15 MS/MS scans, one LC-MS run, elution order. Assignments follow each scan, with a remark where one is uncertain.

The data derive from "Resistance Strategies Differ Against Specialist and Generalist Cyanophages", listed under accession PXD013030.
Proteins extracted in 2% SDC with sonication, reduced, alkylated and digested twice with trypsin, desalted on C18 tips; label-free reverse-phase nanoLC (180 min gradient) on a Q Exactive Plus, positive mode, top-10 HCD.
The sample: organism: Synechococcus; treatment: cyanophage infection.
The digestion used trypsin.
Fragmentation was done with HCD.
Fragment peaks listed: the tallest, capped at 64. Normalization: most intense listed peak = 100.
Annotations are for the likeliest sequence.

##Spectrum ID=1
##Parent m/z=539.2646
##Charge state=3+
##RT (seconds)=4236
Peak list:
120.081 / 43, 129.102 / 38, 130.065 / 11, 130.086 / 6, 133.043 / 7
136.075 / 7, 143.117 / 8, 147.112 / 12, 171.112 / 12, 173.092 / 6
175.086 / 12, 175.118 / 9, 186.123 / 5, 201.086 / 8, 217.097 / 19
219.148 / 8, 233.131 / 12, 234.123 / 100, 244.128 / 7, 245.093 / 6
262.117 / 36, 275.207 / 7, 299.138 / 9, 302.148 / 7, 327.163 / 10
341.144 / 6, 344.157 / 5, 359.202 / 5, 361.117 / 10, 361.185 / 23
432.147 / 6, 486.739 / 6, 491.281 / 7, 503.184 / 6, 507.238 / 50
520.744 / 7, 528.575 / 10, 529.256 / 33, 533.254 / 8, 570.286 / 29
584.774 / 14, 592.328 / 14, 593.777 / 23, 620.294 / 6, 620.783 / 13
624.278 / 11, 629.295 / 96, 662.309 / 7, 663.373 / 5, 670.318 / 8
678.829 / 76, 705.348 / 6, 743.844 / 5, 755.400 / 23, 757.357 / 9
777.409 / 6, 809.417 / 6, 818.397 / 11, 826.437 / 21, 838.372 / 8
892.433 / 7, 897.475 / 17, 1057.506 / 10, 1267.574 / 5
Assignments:
147.11	y(1)
275.21	y(2)
491.28	y(4)
592.33	y(5)
777.41	y(7)
892.43	y(8)
662.31	y(13)(2+)
743.84	y(14)(2+)
624.28	b(6)
838.37	b(8)
129.10	y(1)-H2O
130.09	y(1)-NH3
533.25	p-NH3(3+)
136.08	Y immonium
Proposed sequence: KYGMGSVDNATSEKK via the M+1 peak
How sure: 90%

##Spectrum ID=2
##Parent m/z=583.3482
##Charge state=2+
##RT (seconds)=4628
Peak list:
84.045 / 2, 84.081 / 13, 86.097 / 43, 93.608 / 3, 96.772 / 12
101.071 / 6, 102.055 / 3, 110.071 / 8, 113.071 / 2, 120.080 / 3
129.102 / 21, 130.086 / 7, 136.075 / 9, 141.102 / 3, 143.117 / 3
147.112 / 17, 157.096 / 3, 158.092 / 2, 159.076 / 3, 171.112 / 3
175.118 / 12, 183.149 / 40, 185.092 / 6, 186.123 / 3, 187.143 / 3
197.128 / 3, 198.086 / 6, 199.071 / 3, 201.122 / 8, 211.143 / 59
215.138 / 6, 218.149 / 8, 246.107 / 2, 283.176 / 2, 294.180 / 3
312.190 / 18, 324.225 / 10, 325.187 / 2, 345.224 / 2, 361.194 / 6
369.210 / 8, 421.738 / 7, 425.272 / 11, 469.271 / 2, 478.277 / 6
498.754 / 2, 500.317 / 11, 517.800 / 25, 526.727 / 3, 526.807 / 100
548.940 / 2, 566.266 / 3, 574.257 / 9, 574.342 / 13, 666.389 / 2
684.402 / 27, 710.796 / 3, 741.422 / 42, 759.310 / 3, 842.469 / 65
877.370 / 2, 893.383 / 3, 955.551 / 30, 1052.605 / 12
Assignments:
147.11	y(1)
218.15	y(2)
500.32	y(4)
294.18	y(5)(2+)
684.40	y(6)
741.42	y(7)
842.47	y(8)
421.74	y(8)(2+)
955.55	y(9)
478.28	y(9)(2+)
1052.61	y(10)
526.81	y(10)(2+)
211.14	b(2)
324.23	b(3)
425.27	b(4)
129.10	y(1)-H2O
130.09	y(1)-NH3
201.12	y(2)-NH3
469.27	y(9)-H2O(2+)
517.80	y(10)-H2O(2+)
183.15	a(2)
574.34	p-H2O(2+)
157.10	int. PS-CO
159.08	int. TG
185.09	int. PS
187.14	int. LT-CO
197.13	int. LT-H2O
215.14	int. LT
283.18	int. PK[+57.0215]
312.19	int. PLT
369.21	int. PLTG
84.08	K-NH3 immonium
86.10	L/I immonium
Proposed sequence: IPLTGPSPK[+57.0215]AK
How sure: 75%

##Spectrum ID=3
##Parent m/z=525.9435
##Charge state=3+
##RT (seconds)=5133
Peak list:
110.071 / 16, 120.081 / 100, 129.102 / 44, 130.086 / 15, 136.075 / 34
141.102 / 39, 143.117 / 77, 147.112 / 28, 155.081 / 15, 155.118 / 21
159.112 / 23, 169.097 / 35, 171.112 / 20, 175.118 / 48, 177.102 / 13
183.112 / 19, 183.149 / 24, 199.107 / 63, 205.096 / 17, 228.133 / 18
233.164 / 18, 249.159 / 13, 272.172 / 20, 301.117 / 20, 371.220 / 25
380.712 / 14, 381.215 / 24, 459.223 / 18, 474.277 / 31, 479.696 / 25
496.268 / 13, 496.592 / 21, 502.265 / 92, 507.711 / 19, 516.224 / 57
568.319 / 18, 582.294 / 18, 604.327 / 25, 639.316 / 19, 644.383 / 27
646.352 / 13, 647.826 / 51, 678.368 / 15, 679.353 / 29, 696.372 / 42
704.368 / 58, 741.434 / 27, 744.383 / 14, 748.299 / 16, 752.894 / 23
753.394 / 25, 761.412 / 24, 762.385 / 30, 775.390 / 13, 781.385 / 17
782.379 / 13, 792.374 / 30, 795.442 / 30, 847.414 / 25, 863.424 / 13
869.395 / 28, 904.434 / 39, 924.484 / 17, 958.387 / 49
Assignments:
147.11	y(1)
568.32	y(4)
696.37	y(5)
795.44	y(6)
924.48	y(7)
647.83	y(10)(2+)
704.37	y(11)(2+)
752.89	y(12)(2+)
502.27	y(12)(3+)
169.10	b(2)
781.39	b(7)
129.10	y(1)-H2O
130.09	y(1)-NH3
679.35	y(5)-NH3
582.29	y(9)-NH3(2+)
639.32	y(10)-NH3(2+)
744.38	y(12)-NH3(2+)
863.42	b(8)-NH3
141.10	a(2)
110.07	H immonium
753.39	y(12)(2+) 13C
Proposed sequence: APLNQQEVQNH[+57.0215]IK
How sure: 70%

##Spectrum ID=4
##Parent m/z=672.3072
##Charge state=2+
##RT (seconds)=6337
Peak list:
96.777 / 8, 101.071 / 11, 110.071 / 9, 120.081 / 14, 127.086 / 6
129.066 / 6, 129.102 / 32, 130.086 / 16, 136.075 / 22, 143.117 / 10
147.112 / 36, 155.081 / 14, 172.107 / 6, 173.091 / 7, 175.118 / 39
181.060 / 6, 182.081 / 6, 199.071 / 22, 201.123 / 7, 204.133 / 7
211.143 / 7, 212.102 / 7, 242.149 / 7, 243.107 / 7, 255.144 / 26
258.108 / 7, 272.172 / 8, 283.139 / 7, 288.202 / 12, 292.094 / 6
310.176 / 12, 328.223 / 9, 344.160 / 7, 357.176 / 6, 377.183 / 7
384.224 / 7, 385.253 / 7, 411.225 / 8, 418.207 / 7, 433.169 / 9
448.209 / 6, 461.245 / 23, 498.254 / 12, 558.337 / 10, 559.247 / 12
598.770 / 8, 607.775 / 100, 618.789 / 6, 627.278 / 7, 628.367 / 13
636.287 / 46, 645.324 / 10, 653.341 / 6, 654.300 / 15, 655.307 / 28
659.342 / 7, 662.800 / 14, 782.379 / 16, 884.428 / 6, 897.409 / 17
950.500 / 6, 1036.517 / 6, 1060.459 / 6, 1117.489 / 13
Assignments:
147.11	y(1)
310.18	y(2)
411.23	y(3)
498.25	y(4)
645.32	y(5)
782.38	y(6)
897.41	y(7)
1060.46	y(8)
1117.49	y(9)
559.25	y(9)(2+)
607.78	y(10)(2+)
636.29	y(11)(2+)
129.07	b(2)
283.14	b(4)
129.10	y(1)-H2O
130.09	y(1)-NH3
598.77	y(10)-H2O(2+)
627.28	y(11)-H2O(2+)
101.07	a(2)
255.14	a(4)
662.80	p-H2O(2+)
127.09	int. GP-CO
155.08	int. GP
212.10	int. GPG
433.17	int. PGYD
110.07	H immonium
120.08	F immonium
136.08	Y immonium
Proposed sequence: AGPGYDHFSTYK via the M+1 peak
How sure: 99%

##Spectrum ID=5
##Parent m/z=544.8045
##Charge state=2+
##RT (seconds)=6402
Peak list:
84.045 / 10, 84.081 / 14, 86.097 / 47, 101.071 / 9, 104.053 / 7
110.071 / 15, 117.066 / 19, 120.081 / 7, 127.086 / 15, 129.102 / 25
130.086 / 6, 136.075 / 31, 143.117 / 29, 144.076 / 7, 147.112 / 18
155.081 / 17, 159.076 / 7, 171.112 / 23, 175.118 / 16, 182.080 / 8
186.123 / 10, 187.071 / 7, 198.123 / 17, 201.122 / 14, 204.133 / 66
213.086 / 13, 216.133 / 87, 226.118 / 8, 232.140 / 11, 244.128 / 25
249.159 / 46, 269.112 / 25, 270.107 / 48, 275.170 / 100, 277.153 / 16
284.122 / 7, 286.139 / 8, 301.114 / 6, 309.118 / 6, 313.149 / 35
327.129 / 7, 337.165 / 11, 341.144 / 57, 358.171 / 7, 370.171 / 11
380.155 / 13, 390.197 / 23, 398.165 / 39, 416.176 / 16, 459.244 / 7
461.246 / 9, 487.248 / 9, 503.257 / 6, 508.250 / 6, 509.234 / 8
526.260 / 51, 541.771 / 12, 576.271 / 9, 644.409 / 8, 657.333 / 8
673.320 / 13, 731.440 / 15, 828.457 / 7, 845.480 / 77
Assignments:
175.12	y(1)
232.14	y(2)
644.41	y(6)
731.44	y(7)
845.48	y(8)
244.13	b(2)
358.17	b(3)
828.46	y(8)-NH3
226.12	b(2)-H2O
341.14	b(3)-NH3
526.26	b(5)-H2O
117.07	a(1)
216.13	a(2)
86.10	L/I immonium
Proposed sequence: [+57.0215]-SVNSVTLVGR
How sure: 60%

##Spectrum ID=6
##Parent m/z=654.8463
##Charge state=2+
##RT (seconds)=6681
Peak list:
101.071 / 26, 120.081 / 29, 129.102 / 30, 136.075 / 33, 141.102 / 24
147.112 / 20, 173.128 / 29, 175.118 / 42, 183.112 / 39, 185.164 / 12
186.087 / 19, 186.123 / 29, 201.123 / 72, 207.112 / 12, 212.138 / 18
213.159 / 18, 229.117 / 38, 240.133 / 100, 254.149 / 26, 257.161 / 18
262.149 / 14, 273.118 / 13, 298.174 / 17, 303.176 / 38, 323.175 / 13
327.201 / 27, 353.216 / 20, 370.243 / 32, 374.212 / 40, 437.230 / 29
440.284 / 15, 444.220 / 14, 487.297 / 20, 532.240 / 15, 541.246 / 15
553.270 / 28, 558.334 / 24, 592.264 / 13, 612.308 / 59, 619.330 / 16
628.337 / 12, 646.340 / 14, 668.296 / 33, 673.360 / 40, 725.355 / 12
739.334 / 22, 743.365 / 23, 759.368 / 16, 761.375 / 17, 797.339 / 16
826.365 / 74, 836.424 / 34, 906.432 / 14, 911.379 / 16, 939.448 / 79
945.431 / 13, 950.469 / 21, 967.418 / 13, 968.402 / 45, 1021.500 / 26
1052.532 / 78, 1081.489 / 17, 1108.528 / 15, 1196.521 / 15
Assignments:
175.12	y(1)
262.15	y(2)
592.26	y(5)
739.33	y(6)
826.37	y(7)
939.45	y(8)
1052.53	y(9)
619.33	y(10)(2+)
257.16	b(2)
370.24	b(3)
240.13	b(2)-NH3
353.22	b(3)-NH3
120.08	F immonium
Proposed sequence: AK[+57.0215]LLSFSNESR
How sure: 70%
Not ruled out: [+57.0215]-AKLLSFSNESR (confidence 5%)
These differ only in where the modification sits.

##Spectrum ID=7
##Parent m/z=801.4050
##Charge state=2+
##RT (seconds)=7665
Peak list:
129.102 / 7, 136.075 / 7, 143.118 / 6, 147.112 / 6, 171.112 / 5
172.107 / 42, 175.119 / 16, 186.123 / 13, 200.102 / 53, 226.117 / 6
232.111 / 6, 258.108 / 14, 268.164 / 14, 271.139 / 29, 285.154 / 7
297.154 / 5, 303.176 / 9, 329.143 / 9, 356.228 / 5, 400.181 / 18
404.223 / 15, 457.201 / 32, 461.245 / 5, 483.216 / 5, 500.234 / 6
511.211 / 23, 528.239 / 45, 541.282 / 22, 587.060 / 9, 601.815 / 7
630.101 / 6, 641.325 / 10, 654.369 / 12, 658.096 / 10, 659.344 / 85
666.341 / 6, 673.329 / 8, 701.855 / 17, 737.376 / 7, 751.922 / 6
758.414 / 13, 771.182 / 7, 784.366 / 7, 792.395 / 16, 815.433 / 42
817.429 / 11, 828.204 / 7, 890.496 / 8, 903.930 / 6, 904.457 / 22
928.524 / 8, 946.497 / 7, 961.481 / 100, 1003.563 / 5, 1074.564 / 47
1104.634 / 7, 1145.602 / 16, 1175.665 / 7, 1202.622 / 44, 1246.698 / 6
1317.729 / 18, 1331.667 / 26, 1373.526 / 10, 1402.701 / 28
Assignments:
175.12	y(1)
303.18	y(3)
404.22	y(4)
541.28	y(5)
654.37	y(6)
817.43	y(7)
904.46	y(8)
961.48	y(9)
1074.56	y(10)
1145.60	y(11)
1202.62	y(12)
601.82	y(12)(2+)
1331.67	y(13)
666.34	y(13)(2+)
1402.70	y(14)
701.86	y(14)(2+)
737.38	y(15)(2+)
200.10	b(2)
271.14	b(3)
400.18	b(4)
457.20	b(5)
528.24	b(6)
641.33	b(7)
172.11	a(2)
792.40	p-H2O(2+)
143.12	int. IG-CO
171.11	int. IG
258.11	int. AEG
329.14	int. AAEG
136.08	Y immonium
Proposed sequence: [+57.0215]-AAAEGAIGSYIHTGAR
How sure: 85%

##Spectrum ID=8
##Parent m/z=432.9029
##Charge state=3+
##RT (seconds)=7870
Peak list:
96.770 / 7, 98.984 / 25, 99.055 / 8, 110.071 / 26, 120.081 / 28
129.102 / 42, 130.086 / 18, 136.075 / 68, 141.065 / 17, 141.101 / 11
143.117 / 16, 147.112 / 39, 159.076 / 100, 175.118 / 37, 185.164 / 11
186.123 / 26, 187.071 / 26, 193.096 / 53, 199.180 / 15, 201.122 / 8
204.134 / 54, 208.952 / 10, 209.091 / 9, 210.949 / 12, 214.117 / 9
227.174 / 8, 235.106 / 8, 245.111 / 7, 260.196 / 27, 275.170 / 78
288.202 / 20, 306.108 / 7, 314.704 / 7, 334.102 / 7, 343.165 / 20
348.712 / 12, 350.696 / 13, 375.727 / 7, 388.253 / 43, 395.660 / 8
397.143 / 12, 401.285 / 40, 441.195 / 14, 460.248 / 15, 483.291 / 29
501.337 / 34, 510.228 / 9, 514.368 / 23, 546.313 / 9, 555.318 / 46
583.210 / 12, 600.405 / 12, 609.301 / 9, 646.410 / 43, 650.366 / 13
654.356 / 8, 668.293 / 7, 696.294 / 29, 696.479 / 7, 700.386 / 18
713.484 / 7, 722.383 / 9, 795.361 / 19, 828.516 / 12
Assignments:
147.11	y(1)
204.13	y(2)
275.17	y(3)
388.25	y(4)
501.34	y(5)
600.41	y(6)
713.48	y(7)
828.52	y(8)
483.29	y(9)(2+)
555.32	y(11)(2+)
187.07	b(2)
583.21	b(6)
696.29	b(7)
795.36	b(8)
129.10	y(1)-H2O
130.09	y(1)-NH3
186.12	y(2)-H2O
546.31	y(11)-H2O(2+)
159.08	a(2)
668.29	a(7)
199.18	int. LI-CO
227.17	int. LI
397.14	int. GSHD
110.07	H immonium
Proposed sequence: DAGSHDLVLIAGK via the M+1 peak
How sure: 99%

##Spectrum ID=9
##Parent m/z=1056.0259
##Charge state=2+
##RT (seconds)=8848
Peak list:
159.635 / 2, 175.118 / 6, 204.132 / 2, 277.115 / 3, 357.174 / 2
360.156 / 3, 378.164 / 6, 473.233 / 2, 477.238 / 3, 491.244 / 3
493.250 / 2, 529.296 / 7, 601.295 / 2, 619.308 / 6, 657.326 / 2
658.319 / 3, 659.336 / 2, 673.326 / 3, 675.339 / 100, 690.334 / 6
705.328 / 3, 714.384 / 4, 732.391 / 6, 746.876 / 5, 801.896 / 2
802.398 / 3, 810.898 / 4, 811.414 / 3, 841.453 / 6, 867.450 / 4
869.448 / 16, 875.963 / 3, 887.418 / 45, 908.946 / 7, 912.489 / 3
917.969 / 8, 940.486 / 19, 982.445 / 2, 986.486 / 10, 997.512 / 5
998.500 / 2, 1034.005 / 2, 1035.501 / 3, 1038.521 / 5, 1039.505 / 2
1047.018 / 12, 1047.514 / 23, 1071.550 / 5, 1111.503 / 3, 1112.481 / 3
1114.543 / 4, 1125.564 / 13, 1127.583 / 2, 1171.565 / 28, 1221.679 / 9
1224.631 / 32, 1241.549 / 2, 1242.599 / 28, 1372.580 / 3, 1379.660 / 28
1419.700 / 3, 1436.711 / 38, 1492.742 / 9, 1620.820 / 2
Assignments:
175.12	y(1)
887.42	y(8)
986.49	y(9)
1114.54	y(10)
1171.57	y(11)
1242.60	y(12)
1379.66	y(13)
690.33	y(13)(2+)
1492.74	y(14)
746.88	y(14)(2+)
810.90	y(15)(2+)
867.45	y(16)(2+)
917.97	y(17)(2+)
277.12	b(2)
378.16	b(3)
491.24	b(4)
619.31	b(5)
732.39	b(6)
869.45	b(7)
940.49	b(8)
997.51	b(9)
1125.56	b(10)
1224.63	b(11)
801.90	y(15)-H2O(2+)
802.40	y(15)-NH3(2+)
360.16	b(3)-H2O
473.23	b(4)-H2O
601.30	b(5)-H2O
714.38	b(6)-H2O
841.45	a(7)
912.49	a(8)
1047.02	p-H2O(2+)
1047.51	p-NH3(2+)
Proposed sequence: FETLQLHAGQVADPVTNS[+27.9949]R
How sure: 40%
Not ruled out: FETLQLHAGQVADPVT[+27.9949]NSR (confidence 25%)
These differ only in where the modification sits.

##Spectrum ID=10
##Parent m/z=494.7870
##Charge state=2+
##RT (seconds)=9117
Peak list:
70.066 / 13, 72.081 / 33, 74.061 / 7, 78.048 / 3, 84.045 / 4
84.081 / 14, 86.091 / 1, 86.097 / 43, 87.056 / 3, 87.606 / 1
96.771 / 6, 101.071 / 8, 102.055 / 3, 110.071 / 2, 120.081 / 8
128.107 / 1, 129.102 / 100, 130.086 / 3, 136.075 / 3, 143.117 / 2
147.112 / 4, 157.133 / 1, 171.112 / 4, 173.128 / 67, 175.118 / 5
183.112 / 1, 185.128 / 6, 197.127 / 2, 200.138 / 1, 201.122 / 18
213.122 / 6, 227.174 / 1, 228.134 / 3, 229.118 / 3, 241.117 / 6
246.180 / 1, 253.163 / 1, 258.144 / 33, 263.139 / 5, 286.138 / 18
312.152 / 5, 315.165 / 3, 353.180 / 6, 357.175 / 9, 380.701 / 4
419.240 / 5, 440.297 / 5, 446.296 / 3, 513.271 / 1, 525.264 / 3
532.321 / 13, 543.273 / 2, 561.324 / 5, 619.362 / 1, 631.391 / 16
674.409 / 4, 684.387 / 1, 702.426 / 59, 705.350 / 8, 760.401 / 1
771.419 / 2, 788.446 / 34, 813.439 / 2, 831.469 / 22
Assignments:
147.11	y(1)
246.18	y(2)
446.30	y(4)
561.32	y(5)
674.41	y(6)
788.45	y(7)
201.12	b(2)
315.17	b(3)
543.27	b(5)
129.10	y(1)-H2O
130.09	y(1)-NH3
771.42	y(7)-NH3
183.11	b(2)-H2O
525.26	b(5)-H2O
74.06	a(1)
173.13	a(2)
72.08	V immonium
84.08	K-NH3 immonium
86.10	L/I immonium
87.06	N immonium
Proposed sequence: TVNLDSLVK
How sure: 99%

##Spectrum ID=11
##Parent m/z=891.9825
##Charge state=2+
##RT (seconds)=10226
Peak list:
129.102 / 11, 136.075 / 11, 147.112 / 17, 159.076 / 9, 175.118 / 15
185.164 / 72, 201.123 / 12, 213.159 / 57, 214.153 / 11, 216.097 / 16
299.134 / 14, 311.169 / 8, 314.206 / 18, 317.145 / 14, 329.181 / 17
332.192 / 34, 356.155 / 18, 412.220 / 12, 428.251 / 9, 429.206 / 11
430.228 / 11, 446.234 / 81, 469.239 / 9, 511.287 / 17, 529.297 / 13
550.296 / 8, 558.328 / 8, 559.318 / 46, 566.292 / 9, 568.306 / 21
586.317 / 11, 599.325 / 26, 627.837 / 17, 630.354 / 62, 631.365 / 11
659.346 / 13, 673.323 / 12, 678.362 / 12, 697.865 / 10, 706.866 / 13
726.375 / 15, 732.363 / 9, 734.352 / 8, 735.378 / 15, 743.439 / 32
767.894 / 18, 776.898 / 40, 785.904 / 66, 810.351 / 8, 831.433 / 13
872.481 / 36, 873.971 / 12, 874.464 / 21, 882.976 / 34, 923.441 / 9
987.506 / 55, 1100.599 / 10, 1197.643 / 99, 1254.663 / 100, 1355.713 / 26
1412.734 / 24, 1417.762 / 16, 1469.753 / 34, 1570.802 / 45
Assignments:
147.11	y(1)
332.19	y(3)
446.23	y(4)
559.32	y(5)
630.35	y(6)
743.44	y(7)
872.48	y(8)
987.51	y(9)
1100.60	y(10)
1197.64	y(11)
599.33	y(11)(2+)
1254.66	y(12)
627.84	y(12)(2+)
1355.71	y(13)
678.36	y(13)(2+)
1412.73	y(14)
706.87	y(14)(2+)
1469.75	y(15)
735.38	y(15)(2+)
1570.80	y(16)
785.90	y(16)(2+)
213.16	b(2)
314.21	b(3)
428.25	b(5)
529.30	b(6)
586.32	b(7)
129.10	y(1)-H2O
429.21	y(4)-NH3
697.87	y(14)-H2O(2+)
726.38	y(15)-H2O(2+)
776.90	y(16)-H2O(2+)
511.29	b(6)-H2O
568.31	b(7)-H2O
185.16	a(2)
882.98	p-H2O(2+)
159.08	int. TG
201.12	int. VT
216.10	int. TGG
317.15	int. TGGT
Proposed sequence: LVTGGTGPLDELAINGQK
How sure: 99%

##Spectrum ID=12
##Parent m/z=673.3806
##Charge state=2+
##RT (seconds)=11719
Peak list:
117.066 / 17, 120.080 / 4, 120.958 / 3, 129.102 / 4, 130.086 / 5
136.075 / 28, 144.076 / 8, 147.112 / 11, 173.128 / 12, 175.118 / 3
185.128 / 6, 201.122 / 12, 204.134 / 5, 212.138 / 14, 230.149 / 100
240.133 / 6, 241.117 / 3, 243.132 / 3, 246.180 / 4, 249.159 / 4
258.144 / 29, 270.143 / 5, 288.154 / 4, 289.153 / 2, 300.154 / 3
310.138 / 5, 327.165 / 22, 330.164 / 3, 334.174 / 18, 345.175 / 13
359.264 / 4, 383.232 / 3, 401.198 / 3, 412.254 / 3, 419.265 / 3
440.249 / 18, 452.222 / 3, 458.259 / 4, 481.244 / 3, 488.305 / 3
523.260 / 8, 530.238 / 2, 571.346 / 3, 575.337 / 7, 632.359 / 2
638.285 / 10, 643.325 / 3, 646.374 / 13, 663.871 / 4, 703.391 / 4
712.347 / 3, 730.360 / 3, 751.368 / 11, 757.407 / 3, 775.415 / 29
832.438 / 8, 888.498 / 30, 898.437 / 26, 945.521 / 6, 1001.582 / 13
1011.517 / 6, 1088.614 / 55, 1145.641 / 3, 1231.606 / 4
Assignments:
147.11	y(1)
246.18	y(2)
359.26	y(3)
488.31	y(4)
575.34	y(5)
646.37	y(6)
775.42	y(7)
888.50	y(8)
1001.58	y(9)
1088.61	y(10)
258.14	b(2)
345.18	b(3)
458.26	b(4)
571.35	b(5)
129.10	y(1)-H2O
130.09	y(1)-NH3
757.41	y(7)-H2O
240.13	b(2)-H2O
327.17	b(3)-H2O
440.25	b(4)-H2O
117.07	a(1)
230.15	a(2)
173.13	int. LS-CO
201.12	int. LS
243.13	int. LE
330.16	int. SEL
401.20	int. LEAS
Proposed sequence: [+57.0215]-SLSLLEASELVK
How sure: 65%

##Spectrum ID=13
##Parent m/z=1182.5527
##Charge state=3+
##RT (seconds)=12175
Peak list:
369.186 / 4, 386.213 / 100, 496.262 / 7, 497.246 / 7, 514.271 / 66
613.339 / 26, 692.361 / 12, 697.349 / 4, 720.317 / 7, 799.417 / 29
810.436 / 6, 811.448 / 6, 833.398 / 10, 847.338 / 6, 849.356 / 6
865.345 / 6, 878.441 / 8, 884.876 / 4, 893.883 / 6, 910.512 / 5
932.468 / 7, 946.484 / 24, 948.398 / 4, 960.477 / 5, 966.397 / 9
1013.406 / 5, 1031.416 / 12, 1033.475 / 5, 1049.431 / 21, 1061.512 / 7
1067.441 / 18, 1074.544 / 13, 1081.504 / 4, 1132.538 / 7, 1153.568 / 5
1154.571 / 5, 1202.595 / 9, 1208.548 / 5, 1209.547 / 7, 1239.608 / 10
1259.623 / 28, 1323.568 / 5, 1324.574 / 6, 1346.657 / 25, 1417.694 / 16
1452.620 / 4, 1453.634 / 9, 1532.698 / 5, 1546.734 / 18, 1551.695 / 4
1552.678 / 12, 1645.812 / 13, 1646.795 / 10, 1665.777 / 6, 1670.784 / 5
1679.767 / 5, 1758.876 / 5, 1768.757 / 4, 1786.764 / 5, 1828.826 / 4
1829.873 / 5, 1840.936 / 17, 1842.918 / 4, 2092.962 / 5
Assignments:
386.21	y(3)
514.27	y(4)
613.34	y(5)
799.42	y(6)
946.48	y(7)
1074.54	y(8)
1202.60	y(9)
1259.62	y(10)
1346.66	y(11)
1417.69	y(12)
1546.73	y(13)
1645.81	y(14)
1758.88	y(15)
1239.61	y(22)(2+)
865.35	b(9)
966.40	b(10)
1067.44	b(11)
1786.76	b(18)
369.19	y(3)-NH3
496.26	y(4)-H2O
497.25	y(4)-NH3
847.34	b(9)-H2O
1049.43	b(11)-H2O
1768.76	b(18)-H2O
Proposed sequence: AETSSSSSQTTPETGTYAIVEASGQQFWVQPNR via the M+1 peak
How sure: 99%

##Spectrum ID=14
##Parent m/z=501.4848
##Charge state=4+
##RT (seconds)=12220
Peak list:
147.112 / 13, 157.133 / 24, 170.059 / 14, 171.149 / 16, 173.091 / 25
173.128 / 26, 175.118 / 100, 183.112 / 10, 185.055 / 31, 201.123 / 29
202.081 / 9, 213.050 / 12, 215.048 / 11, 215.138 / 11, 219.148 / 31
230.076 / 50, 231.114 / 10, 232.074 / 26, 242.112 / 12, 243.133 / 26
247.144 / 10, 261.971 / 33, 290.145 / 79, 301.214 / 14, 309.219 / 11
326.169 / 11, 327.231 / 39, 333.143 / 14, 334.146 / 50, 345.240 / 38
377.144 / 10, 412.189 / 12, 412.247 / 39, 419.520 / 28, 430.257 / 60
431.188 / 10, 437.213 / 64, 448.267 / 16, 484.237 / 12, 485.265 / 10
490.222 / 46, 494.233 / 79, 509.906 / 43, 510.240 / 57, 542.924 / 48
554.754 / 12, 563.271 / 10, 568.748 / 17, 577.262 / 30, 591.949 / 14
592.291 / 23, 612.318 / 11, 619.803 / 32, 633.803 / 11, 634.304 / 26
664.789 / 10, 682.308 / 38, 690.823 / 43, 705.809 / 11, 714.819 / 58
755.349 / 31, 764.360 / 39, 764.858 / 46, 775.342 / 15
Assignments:
175.12	y(1)
290.15	y(2)
437.21	y(3)
494.23	y(4)
714.82	y(13)(2+)
764.36	y(14)(2+)
230.08	b(2)
377.14	b(3)
755.35	y(14)-H2O(2+)
213.05	b(2)-NH3
202.08	a(2)
764.86	y(14)(2+) 13C
Proposed sequence: DNFVVTAPSIALNEGFDR with a calcium ion in place of two protons (+37.947 Da) (unlocalised)
How sure: 40%

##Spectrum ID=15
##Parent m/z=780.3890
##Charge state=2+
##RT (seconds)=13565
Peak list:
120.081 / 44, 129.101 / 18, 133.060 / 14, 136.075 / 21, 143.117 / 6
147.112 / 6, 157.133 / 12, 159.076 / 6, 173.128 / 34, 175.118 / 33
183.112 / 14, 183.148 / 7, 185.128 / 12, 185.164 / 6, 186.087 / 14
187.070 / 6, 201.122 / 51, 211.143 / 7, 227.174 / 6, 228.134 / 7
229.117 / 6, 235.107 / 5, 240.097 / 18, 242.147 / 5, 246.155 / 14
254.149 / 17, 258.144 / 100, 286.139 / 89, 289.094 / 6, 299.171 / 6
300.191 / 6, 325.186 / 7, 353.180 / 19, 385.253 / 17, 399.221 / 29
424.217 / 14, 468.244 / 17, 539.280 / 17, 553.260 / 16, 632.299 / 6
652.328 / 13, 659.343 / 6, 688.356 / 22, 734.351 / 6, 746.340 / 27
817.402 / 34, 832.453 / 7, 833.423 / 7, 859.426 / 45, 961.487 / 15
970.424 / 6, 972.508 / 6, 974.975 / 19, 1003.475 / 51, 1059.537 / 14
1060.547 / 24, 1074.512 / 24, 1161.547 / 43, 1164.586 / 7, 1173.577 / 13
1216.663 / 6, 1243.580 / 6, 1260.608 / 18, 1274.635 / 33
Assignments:
175.12	y(1)
385.25	y(3)
688.36	y(6)
817.40	y(7)
1003.48	y(8)
1074.51	y(9)
1161.55	y(10)
1274.64	y(11)
286.14	b(2)
399.22	b(3)
468.24	b(4)-H2O
539.28	b(5)-H2O
258.14	a(2)
159.08	int. SA
173.13	int. LS-CO
183.11	int. LS-H2O
183.15	int. PL-CO
201.12	int. LS
211.14	int. PL
227.17	int. LL
Proposed sequence: [+57.0215]-DLLSAWESSEPLR
How sure: 50%
Not ruled out: D[+57.0215]LLSAWESSEPLR (confidence 20%)
These differ only in where the modification sits.